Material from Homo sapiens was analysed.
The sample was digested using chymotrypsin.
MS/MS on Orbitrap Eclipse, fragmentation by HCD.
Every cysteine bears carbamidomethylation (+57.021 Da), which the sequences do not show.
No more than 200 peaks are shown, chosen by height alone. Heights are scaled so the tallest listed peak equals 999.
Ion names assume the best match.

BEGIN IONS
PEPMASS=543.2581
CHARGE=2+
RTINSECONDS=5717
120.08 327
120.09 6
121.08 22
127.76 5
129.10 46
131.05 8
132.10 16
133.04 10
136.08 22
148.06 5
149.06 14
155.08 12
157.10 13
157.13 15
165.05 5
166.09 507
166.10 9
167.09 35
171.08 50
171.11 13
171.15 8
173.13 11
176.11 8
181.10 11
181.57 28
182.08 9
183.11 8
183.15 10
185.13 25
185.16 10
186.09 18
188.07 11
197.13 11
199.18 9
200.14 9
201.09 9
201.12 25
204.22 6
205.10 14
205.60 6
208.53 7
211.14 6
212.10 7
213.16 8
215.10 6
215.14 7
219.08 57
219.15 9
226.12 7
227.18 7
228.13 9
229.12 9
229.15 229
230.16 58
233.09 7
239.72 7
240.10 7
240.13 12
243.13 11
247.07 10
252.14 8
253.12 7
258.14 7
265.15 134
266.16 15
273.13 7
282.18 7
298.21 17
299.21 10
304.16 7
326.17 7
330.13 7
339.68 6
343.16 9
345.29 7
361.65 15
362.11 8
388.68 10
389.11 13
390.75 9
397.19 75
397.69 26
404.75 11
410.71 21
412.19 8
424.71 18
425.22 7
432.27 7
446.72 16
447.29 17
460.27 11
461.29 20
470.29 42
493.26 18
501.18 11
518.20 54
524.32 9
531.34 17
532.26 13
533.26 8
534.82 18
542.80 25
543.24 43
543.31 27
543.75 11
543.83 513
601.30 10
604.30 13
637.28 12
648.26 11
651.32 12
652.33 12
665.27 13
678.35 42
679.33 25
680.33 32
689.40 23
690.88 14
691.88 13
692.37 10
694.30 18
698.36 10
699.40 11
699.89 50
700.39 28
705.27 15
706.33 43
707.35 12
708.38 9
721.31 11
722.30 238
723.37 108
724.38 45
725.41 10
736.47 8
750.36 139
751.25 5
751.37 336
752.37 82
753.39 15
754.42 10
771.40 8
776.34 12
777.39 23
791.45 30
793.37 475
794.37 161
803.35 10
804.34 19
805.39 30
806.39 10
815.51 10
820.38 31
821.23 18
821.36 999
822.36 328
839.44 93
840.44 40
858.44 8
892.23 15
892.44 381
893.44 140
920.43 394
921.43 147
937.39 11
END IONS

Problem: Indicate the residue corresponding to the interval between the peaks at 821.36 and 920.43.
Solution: The observed gap, 99.07, agrees with the residue mass of valine (V), 99.07.

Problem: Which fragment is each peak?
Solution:
  166.09 y1 +F
  265.15 y2 +V
  839.44 y7
  247.07 b2 +DM
  362.11 b3 +D
  518.20 b4 +R
  665.27 b5 +F
  722.30 b6 +G
  361.65 b6^2
  821.36 b7 +V
  920.43 b8 +V
  501.18 b4-NH3
  705.27 b6-NH3
  803.35 b7-H2O
  804.34 b7-NH3
  219.08 a2
  637.28 a5
  694.30 a6
  793.37 a7
  892.44 a8
  129.10 int GV-CO
  157.10 int GV
  205.10 int FG
  304.16 int FGV
  460.27 int RFGV
  120.08 imm(F)
  121.08 imm(F) iso1
  167.09 y1 iso1
  266.16 y2 iso1
  794.37 a7 iso1
  822.36 b7 iso1
  840.44 y7 iso1
  893.44 a8 iso1
  921.43 b8 iso1

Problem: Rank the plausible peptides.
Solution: {"DMDRFGVVF": 0.99}

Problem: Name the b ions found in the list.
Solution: b2, b3, b4, b5, b6, b7 and b8.

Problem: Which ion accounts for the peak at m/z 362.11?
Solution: The ion b3 accounts for m/z 362.11: the first 3 residues (DMD), charge 1+.